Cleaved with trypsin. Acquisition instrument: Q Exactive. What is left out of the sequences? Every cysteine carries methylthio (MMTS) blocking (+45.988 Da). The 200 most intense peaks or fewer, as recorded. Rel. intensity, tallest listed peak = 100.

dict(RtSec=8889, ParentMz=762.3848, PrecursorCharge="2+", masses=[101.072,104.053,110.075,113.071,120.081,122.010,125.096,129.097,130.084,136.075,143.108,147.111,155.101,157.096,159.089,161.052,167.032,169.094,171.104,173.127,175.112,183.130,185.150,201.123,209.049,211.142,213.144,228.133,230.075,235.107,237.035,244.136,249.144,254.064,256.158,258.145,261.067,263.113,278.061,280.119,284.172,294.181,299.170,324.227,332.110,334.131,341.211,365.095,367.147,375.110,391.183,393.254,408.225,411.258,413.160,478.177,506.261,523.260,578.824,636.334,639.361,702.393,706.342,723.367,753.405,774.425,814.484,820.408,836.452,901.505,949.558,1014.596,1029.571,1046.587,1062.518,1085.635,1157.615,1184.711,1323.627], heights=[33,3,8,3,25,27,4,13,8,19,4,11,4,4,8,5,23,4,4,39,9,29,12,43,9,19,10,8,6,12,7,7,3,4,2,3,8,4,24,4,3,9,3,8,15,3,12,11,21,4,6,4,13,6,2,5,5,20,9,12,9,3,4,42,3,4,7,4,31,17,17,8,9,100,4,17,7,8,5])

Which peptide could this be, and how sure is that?
- LSCQPLLSLDNFK (prob. 0.99)

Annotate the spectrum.
147.111	y1
294.181	y2
408.225	y3
636.334	y5
723.367	y6
836.452	y7
1046.587	y9
201.123	b2
478.177	b4
130.084	y1-17
706.342	y6-17
1157.615	y10-17
578.824	y10-18(2+)
332.110	b3-18
173.127	a2
211.142	int PL
230.075	int DN
237.035	int SC
278.061	int CQ
324.227	int PLL
365.095	int SCQ
411.258	int PLLS
101.072	Imm-Q
120.081	Imm-F

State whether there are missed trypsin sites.
None.